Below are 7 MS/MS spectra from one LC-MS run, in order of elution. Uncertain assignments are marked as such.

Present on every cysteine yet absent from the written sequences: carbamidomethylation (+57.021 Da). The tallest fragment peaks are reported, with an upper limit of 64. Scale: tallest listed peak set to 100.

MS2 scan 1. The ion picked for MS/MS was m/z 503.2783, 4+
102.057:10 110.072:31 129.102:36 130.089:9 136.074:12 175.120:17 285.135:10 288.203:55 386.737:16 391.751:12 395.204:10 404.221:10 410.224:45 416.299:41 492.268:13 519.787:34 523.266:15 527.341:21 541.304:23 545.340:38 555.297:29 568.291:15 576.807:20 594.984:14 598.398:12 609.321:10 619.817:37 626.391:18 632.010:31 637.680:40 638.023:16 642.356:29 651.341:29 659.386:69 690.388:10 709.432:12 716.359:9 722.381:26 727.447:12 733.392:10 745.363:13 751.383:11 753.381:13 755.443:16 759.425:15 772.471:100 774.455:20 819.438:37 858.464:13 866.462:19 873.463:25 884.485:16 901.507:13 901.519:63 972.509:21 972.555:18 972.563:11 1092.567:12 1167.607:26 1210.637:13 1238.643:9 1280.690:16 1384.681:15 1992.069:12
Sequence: TLVLEKQCHEKDLQLR 0.90
Mods: only the fixed ones
Chemical formula: C86H148N26O27S
Explained peaks:
m/z 102.06: Imm-E
m/z 110.07: Imm-H
m/z 175.12: y1
m/z 288.20: y2
m/z 386.74: y6^2
m/z 395.20: int HEK
m/z 519.79: y8^2
m/z 555.30: b9^2
m/z 619.82: b10^2
m/z 755.44: y6-17
m/z 772.47: y6
m/z 884.49: y7-17
m/z 901.51: y7
m/z 972.51: b8
m/z 1092.57: b9-17
m/z 1238.64: b10

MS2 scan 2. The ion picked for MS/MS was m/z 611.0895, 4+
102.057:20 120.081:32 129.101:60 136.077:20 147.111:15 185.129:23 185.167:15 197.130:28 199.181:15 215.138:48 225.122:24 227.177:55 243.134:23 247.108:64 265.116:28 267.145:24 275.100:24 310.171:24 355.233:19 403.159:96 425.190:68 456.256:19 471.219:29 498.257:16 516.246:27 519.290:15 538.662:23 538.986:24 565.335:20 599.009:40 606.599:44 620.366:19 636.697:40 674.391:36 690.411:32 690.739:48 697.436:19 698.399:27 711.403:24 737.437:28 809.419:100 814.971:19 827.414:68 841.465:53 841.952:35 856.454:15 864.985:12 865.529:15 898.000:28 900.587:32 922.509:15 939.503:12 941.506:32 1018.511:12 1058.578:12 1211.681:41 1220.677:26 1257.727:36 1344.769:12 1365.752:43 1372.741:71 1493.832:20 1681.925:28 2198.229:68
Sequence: EYQLLLSTKVQLEREISTYK 0.90
Mods: none
Chemical formula: C110H181N27O35
Explained peaks:
m/z 102.06: a1
m/z 129.10: y1-18
m/z 136.08: Imm-Y
m/z 147.11: y1
m/z 265.12: a2
m/z 275.10: b2-18
m/z 310.17: y2
m/z 355.23: int QLL
m/z 403.16: b3-18
m/z 498.26: y4
m/z 516.25: b4-18
m/z 599.01: y15^3
m/z 636.70: y16^3
m/z 674.39: y17^3
m/z 711.40: b18^3
m/z 841.47: y14^2
m/z 898.00: y15^2
m/z 1058.58: b9-18
m/z 1365.75: y11
m/z 1493.83: y12
m/z 1681.93: y14

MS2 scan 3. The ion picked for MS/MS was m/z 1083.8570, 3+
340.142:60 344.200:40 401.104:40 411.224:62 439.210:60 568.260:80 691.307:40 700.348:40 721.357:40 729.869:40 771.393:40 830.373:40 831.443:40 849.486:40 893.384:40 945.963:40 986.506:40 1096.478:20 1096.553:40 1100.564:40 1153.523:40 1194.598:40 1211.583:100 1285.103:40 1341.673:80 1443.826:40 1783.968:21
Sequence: [Gln->pyro-Glu]-QVEVELFTETTVSGSSEITENHKQSMSLR 0.90
Mods: cyclisation to pyroglutamate on the N-terminus
Chemical formula: C137H221N37O52S
Explained peaks:
m/z 568.26: b5
m/z 721.36: y6
m/z 831.44: y7-18
m/z 945.96: y17^2
m/z 986.51: y8
m/z 1096.55: y20^2
m/z 1100.56: y9
m/z 1211.58: y22^2
m/z 1285.10: y23^2
m/z 1341.67: y24^2

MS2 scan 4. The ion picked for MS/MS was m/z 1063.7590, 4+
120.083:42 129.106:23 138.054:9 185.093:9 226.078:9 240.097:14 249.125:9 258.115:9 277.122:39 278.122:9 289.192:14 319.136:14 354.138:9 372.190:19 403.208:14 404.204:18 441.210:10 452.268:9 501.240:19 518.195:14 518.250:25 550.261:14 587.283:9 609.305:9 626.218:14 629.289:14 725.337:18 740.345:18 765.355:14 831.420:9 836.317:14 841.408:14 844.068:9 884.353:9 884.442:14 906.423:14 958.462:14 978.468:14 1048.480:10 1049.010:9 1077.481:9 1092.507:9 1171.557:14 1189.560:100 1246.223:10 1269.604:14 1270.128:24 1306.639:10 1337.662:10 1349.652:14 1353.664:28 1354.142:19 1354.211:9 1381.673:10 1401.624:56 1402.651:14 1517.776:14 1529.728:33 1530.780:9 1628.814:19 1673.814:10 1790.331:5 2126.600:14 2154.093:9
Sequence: [Gln->pyro-Glu]-QLFEQQNNDNGFKPAPSVTGYFGTVKPDPNFNAQNDAAK 0.90
Mods: cyclisation to pyroglutamate on the N-terminus
Chemical formula: C189H275N51O62
Explained peaks:
m/z 120.08: Imm-F
m/z 185.09: int PS
m/z 289.19: y3
m/z 372.19: b3
m/z 501.24: b4
m/z 518.25: y5
m/z 629.29: b5
m/z 906.42: b16^2
m/z 958.46: y18-18^2
m/z 978.47: y9
m/z 1049.01: y19^2
m/z 1092.51: y10
m/z 1171.56: y11-18
m/z 1189.56: y11
m/z 1269.60: y24^2
m/z 1353.66: y26^2
m/z 1401.62: y13
m/z 1529.73: y14
m/z 1628.81: y15

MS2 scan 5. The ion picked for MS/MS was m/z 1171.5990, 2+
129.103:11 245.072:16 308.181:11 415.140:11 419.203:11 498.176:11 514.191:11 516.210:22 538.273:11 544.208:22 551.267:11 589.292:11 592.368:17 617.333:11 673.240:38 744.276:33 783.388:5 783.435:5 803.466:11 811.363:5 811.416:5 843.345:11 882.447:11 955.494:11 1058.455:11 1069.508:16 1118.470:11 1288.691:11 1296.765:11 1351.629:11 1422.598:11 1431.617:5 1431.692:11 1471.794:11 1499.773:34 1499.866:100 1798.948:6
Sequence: [Acetyl]-AEDWEAVPAVAETPEIKLFGK 0.60
Explained peaks:
m/z 129.10: y1-18
m/z 673.24: b5
m/z 744.28: b6
m/z 843.35: b7

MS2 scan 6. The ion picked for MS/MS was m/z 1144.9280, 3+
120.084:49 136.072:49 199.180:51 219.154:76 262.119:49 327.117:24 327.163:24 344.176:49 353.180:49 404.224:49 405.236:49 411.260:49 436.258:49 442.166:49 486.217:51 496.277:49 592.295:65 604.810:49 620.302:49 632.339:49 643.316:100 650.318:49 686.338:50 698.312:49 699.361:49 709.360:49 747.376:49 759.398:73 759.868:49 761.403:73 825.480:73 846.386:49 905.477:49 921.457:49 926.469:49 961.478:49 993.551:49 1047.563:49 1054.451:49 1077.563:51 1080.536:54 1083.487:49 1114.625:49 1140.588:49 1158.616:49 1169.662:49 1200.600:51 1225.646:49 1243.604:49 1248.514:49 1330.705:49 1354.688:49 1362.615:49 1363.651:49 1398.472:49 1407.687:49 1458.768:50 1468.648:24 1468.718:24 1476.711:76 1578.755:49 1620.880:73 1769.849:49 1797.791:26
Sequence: IASGAAQQPNAAQYFVLLIITDGEITDLDQTR 0.60
Explained peaks:
m/z 404.22: y3
m/z 632.34: y5
m/z 709.36: b8-18
m/z 747.38: y6
m/z 921.46: b10-17
m/z 961.48: y8
m/z 1080.54: b12
m/z 1363.65: y12
m/z 1476.71: y13

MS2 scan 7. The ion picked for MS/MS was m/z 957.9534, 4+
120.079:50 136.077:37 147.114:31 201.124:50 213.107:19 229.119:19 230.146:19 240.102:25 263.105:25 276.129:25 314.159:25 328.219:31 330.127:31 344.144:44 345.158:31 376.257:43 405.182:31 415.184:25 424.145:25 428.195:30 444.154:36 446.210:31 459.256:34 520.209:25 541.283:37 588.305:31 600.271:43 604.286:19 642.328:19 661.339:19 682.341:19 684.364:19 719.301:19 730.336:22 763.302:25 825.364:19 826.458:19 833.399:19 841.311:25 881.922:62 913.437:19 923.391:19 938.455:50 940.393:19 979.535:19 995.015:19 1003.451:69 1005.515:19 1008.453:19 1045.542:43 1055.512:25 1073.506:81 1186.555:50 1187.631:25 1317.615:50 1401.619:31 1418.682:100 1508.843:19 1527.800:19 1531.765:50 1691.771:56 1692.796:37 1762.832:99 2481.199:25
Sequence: DLDANADGSVDFQEYVTLIACITMLCNEFFTKK 0.99
Mods: only the fixed ones
Chemical formula: C168H258N40O56S3
Explained peaks:
m/z 120.08: Imm-F
m/z 136.08: Imm-Y
m/z 147.11: y1
m/z 201.12: a2
m/z 229.12: b2
m/z 263.11: int DF
m/z 344.14: b3
m/z 345.16: int IAC
m/z 376.26: y3
m/z 415.18: b4
m/z 446.21: int ACIT
m/z 600.27: b6
m/z 881.92: y14^2
m/z 938.46: y15^2
m/z 940.39: b10-18
m/z 995.02: y16^2
m/z 1045.54: y17^2
m/z 1055.51: y8-18
m/z 1073.51: y8
m/z 1317.62: y10
m/z 1418.68: y11
m/z 1531.77: y12
m/z 1691.77: y13
m/z 1762.83: y14
m/z 2481.20: y20

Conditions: The sample derives from Cyprinus carpio. Recorded for this sample: material: skin mucus; treatment: non-exposed control; group: non-exposed control. Digestion of the proteins employed trypsin. The experiment used TripleTOF 5600 as its mass spectrometer.